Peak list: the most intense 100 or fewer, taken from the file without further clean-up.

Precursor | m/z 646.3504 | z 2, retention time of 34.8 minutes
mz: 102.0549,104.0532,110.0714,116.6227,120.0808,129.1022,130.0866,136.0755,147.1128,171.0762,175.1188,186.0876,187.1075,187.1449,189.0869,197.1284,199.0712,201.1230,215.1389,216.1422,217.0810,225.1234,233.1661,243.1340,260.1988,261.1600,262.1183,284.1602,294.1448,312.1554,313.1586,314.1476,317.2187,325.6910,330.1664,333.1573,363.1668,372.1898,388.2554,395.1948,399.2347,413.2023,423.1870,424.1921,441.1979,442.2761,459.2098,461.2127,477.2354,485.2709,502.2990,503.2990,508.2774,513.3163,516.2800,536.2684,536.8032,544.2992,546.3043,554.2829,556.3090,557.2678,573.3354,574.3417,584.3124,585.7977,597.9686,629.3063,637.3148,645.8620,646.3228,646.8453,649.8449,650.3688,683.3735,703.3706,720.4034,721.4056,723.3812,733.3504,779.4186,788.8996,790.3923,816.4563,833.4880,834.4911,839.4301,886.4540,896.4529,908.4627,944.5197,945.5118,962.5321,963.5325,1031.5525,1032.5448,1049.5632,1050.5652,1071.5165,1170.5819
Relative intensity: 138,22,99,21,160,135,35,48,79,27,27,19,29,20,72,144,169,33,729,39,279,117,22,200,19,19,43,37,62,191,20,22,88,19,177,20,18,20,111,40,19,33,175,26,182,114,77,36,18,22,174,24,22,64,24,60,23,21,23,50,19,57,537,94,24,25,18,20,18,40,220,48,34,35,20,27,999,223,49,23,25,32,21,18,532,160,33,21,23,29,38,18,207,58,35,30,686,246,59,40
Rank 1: ELSELFANAGIK
Confidence: secure
Elemental formula: C58H94N14O19
Calculated mass: 1290.6820 Da
Mass error: +3.3 ppm
Share of listed intensity explained: 76%
Backbone bonds with an ion: 10 of 11
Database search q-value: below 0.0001
Protein match: 2-dehydropantoate 2-reductase (Amuc_1859, B2UN62)
Location: 161-172
Measured neutral mass: 1290.686 Da
Marked peaks:
720.4034: y7
215.1389: a2
1049.5632: y10
573.3354: y6
833.4880: y8
217.0810: internal SE
1050.5652: y10 isotope
721.4056: y7 isotope
962.5321: y9
243.1340: b2
312.1554: b3-H2O
441.1979: b4-H2O
330.1664: b3
502.2990: y5
199.0712: internal SE-H2O
120.0808: imm F
834.4911: y8 isotope
102.0549: a1
129.1022: y1-H2O
225.1234: b2-H2O
388.2554: y4
574.3417: y6 isotope
317.2187: y3
147.1128: y1
459.2098: b4
189.0869: internal SE-CO
963.5325: y9 isotope
554.2829: b5-H2O
216.1422: a2 isotope
944.5197: y9-H2O
1031.5525: y10-H2O
130.0866: y1-NH3
201.1230: internal LS
503.2990: y5 isotope
516.2800: y10-H2O++
314.1476: internal ANAG
233.1661: internal LF-CO
485.2709: y5-NH3
790.3923: b7
333.1573: internal FAN
313.1586: b3-H2O isotope
186.0876: internal AN
556.3090: y6-NH3
261.1600: internal LF
260.1988: y2
477.2354: internal SELF
816.4563: y8-NH3

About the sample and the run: Origin (species): Akkermansia muciniphila ATCC BAA-835. Sample conditions: strain: MucT (ATCC BAA-835); material: cells; medium: basal medium; treatment: vehicle control; time: 12 h. Protease: trypsin. Fragmentation: HCD; instrument: Orbitrap Exploris 480.